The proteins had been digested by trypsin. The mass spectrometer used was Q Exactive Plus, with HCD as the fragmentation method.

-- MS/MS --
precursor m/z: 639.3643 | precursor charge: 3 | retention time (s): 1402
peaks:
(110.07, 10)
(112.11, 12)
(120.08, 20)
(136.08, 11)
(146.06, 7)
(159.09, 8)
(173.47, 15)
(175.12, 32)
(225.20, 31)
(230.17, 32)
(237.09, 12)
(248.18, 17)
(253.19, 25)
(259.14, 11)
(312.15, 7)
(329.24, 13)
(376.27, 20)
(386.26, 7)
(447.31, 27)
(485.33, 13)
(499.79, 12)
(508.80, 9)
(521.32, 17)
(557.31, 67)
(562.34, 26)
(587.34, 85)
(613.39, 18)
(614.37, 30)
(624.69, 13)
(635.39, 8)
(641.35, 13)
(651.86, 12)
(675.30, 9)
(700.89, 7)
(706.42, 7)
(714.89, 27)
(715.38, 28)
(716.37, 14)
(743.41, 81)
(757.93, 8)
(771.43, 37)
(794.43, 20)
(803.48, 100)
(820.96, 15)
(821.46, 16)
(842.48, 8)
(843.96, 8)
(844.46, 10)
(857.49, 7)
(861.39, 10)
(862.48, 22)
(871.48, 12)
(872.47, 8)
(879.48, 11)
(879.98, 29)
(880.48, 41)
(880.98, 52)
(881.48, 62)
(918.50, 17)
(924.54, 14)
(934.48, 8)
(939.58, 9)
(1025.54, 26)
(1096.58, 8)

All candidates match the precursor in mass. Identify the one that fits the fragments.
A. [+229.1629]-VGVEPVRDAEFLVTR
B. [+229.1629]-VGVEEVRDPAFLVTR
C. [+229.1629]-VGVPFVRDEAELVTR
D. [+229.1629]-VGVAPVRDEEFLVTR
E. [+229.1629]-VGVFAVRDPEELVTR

[+229.1629]-VGVEEVRDPAFLVTR (B).

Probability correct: 99%
Fragment ions: y1 = 175.12 | y5 = 635.39 | y6 = 706.42 | y7 = 803.48 | y8 = 918.50 | y10++ = 587.34 | y11++ = 651.86 | y14++ = 794.43 | b1 = 329.24 | b2 = 386.26 | b3 = 485.33 | b4 = 614.37 | b5 = 743.41 | b6 = 842.48 | b7++ = 499.79 | b8++ = 557.31 | b10++ = 641.35 | b11++ = 714.89 | b12++ = 771.43 | b13++ = 820.96 | b14++ = 871.48 | y2-NH3 = 259.14 | b8-NH3 = 1096.58 | b14-H2O++ = 862.48 | immonium F = 120.08 | tag ion = 230.17 | b11++ isotope = 715.38 | b13++ isotope = 821.46